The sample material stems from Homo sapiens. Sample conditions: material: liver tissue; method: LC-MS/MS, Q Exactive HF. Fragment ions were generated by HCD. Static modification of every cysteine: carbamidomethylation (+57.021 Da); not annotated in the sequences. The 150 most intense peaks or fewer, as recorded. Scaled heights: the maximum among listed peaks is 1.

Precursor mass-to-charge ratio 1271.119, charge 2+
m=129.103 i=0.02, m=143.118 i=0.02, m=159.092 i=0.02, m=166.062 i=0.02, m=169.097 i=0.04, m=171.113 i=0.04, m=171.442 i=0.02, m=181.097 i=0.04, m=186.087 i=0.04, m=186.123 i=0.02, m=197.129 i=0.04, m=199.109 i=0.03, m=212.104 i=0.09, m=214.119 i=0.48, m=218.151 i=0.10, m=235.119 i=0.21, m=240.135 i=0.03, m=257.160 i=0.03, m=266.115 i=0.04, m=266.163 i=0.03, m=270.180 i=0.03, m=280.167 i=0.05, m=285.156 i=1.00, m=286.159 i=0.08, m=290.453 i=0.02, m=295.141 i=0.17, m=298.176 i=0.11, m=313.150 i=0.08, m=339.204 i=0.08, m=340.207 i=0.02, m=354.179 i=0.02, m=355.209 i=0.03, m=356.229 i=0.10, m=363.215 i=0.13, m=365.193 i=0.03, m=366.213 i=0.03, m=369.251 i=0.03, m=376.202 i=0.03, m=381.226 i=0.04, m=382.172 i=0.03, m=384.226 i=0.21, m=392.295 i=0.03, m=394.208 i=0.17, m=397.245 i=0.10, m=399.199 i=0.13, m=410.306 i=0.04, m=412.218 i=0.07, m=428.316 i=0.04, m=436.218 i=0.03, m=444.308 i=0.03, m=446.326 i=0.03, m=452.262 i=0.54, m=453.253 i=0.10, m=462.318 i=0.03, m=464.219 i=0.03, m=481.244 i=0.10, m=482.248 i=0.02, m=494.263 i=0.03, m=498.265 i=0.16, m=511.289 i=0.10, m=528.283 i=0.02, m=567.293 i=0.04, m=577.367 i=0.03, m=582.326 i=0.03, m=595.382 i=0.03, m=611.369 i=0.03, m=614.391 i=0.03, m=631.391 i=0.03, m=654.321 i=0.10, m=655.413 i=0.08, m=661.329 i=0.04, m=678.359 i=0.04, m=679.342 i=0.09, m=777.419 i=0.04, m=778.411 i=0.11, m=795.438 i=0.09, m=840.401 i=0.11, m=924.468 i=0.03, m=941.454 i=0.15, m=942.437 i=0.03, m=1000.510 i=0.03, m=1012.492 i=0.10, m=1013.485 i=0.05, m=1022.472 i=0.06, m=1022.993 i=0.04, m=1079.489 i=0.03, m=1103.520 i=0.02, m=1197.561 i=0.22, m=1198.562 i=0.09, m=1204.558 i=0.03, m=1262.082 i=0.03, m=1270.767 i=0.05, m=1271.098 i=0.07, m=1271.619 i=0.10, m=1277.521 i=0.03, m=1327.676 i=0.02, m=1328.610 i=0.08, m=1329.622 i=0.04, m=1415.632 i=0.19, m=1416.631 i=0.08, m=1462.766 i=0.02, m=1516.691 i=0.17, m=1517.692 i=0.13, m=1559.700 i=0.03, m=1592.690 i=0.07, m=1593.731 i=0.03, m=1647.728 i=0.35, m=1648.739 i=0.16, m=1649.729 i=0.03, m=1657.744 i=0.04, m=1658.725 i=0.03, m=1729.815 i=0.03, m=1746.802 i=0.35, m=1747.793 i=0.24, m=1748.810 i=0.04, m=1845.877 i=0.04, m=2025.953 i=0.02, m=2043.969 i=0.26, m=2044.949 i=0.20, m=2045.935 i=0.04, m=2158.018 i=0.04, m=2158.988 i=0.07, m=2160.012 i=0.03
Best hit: VNAVNPTVVMTSMGQATWSDPHKA
Confidence: near certain, 99%
Mods: none; Monoisotopic mass: 2540.2152 Da; Cleavages seen: 19 of 23; Source protein: L-xylulose reductase (DCXR, Q7Z4W1); Residues: 174-197; Species: Homo sapiens; Measured neutral mass: 2540.223 Da
Annotated peaks: 143.118 [int AV-CO]; 159.092 [imm. W]; 171.113 [int AV]; 181.097 [int PT-H2O]; 186.087 [int NA]; 186.123 [a2]; 199.109 [int PT]; 212.104 [int NP]; 214.119 [b2]; 218.151 [y2]; 235.119 [int PH]; 257.160 [a3]; 266.163 [int HK]; 280.167 [int PTV-H2O]; 285.156 [b3]; 286.159 [b3 iso1]; 295.141 [int NPT-H2O]; 298.176 [int PTV]; 313.150 [int NPT]; 355.209 [y3]; 356.229 [a4]; 363.215 [int PHK]; 366.213 [b4-H2O]; 384.226 [b4]; 397.245 [int PTVV]; 399.199 [int NAVN]; 412.218 [int VNPT]; 452.262 [y4]; 481.244 [b5-NH3]; 482.248 [b5-NH3 iso1]; 498.265 [b5]; 528.283 [int PTVVM]; 567.293 [y5]; 654.321 [y6]; 678.359 [b7-H2O]; 679.342 [b7-NH3]; 777.419 [b8-H2O]; 778.411 [b8-NH3]; 795.438 [b8]; 840.401 [y7]; 941.454 [y8]; 1012.492 [y9]; 1197.561 [y11]; 1198.562 [y11 iso1]; 1328.610 [y12]; 1329.622 [y12 iso1]; 1415.632 [y13]; 1416.631 [y13 iso1]; 1516.691 [y14]; 1517.692 [y14 iso1]; 1647.728 [y15]; 1648.739 [y15 iso1]; 1649.729 [y15 iso2]; 1746.802 [y16]; 1747.793 [y16 iso1]; 1748.810 [y16 iso2]; 1845.877 [y17]; 2025.953 [y19-H2O]; 2043.969 [y19]; 2158.018 [y20]